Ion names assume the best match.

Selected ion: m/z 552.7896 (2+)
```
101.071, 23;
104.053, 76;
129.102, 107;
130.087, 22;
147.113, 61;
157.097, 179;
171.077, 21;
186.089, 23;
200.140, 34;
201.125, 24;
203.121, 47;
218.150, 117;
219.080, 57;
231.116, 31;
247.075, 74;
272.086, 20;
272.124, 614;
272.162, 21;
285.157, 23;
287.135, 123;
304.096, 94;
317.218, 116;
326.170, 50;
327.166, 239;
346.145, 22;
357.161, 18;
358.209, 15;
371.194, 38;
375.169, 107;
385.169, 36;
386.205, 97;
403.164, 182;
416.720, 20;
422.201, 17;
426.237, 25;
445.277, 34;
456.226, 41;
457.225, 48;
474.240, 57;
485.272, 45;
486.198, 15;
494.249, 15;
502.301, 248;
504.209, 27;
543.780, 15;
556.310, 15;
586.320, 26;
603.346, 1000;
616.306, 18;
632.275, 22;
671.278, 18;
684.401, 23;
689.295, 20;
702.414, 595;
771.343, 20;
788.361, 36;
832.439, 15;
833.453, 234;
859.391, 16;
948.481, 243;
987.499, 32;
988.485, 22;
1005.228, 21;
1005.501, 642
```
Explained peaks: y1 at 147.113 | y2 at 218.150 | y3 at 317.218 | y4 at 445.277 | y5 at 502.301 | y6 at 603.346 | y7 at 702.414 | y8 at 833.453 | y9 at 948.481 | y10 at 1005.501 | b2 at 157.097 | b3 at 272.124 | b4 at 403.164 | b8 at 788.361 | y1-NH3 at 130.087 | y2-H2O at 200.140 | y2-NH3 at 201.125 | y5-NH3 at 485.272 | y6-NH3 at 586.320 | y7-H2O at 684.401 | y10-H2O at 987.499 | y10-NH3 at 988.485 | y10-H2O^2+ at 494.249 | a2 at 129.102 | a4 at 375.169 | precursor-H2O^2+ at 543.780 | int GQ at 186.089 | int MV-CO at 203.121 | int DM-CO at 219.080 | int MV at 231.116 | int DM at 247.075 | int GQV at 285.157 | int TGQ at 287.135 | int GDM at 304.096 | int DMV at 346.145 | int VTGQ at 386.205 | Imm-Q at 101.071 | Imm-M at 104.053
Top hit: VGDMVTGQVAK (firm, 99%)
PTMs: none
Mass error: +0.1 ppm
Share of listed intensity explained: 86%
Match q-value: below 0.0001
Measured neutral mass: 1103.565 Da

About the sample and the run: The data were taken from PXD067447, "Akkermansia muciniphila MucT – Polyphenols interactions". Material from Akkermansia muciniphila ATCC BAA-835 was analysed. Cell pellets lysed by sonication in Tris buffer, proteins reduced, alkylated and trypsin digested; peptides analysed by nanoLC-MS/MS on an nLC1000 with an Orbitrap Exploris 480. Sample details: strain: MucT (ATCC BAA-835); material: cells; medium: basal medium; treatment: vehicle control; time: 21 h. Digestion protease: trypsin. Setup: Orbitrap Exploris 480, HCD.